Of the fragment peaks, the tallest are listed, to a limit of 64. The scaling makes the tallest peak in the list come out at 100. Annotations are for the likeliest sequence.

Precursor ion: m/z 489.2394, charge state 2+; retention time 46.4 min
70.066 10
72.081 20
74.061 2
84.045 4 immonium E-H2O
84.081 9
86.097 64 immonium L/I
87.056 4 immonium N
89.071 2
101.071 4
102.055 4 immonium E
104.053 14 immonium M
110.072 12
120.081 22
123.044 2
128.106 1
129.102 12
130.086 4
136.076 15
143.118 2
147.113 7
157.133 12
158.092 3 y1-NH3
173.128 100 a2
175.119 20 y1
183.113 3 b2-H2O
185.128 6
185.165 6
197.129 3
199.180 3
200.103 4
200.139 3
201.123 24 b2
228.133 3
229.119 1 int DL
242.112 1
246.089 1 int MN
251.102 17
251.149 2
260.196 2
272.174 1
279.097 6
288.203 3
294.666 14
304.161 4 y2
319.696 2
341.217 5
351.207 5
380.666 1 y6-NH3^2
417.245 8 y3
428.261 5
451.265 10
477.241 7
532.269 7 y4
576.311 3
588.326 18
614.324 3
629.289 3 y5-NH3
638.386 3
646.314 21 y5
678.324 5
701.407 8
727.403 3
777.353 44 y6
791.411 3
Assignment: SIMNDLER
Chance of being right: 99%
Formula: C39H68N12O15S | Calculated mass: 976.4648 Da | Intensity explained: 53% | Cleavages seen: 6 of 7 | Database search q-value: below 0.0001 | Taxon: Nasonia vitripennis | Stretches of unproven order: S1-I2

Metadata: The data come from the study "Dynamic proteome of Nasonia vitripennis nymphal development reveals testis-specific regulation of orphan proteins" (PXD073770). Material from Nasonia vitripennis was analysed. The proteins were cleaved with trypsin. The experiment used Q Exactive HF as its mass spectrometer.